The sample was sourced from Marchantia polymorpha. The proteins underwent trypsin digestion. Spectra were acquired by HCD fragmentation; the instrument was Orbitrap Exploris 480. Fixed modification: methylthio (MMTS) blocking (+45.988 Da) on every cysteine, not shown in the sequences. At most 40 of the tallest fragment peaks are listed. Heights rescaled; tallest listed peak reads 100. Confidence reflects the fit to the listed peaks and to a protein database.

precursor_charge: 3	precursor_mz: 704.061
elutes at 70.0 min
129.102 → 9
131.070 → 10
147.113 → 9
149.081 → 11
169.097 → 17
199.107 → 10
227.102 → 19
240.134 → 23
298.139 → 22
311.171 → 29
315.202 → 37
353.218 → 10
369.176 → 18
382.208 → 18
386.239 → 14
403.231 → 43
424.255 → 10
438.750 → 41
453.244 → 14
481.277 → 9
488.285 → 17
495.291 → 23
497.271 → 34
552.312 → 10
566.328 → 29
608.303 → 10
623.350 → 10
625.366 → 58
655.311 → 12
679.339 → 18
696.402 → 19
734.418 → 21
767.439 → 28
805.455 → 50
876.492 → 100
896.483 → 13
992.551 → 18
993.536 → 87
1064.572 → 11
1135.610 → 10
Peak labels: 147.113 (y1) | 315.202 (y3) | 386.239 (y4) | 625.366 (y7) | 696.402 (y8) | 767.439 (y9) | 896.483 (y10) | 993.536 (y11) | 497.271 (y11 2+) | 1064.572 (y12) | 1135.610 (y13) | 169.097 (b2) | 240.134 (b3) | 353.218 (b4) | 424.255 (b5) | 495.291 (b6) | 566.328 (b7) | 734.418 (b9) | 805.455 (b10) | 876.492 (b11) | 129.102 (y1-H2O) | 199.107 (internal PQ(deam)-CO) | 227.102 (internal PQ(deam)) | 298.139 (internal APQ(deam)) | 311.171 (internal AAAP) | 369.176 (internal AAPQ(deam)) | 481.277 (internal PAAAVA)
Proposed peptide: APAIAAAPAAAVAAPQ(deam)AAPAAAPAK [98%]
Modifications: deamidation on Q16; Matched intensity: 76%; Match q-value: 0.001; Residues whose order the peaks leave open: A1-P2, P8-A9, P19-A21, P23-A24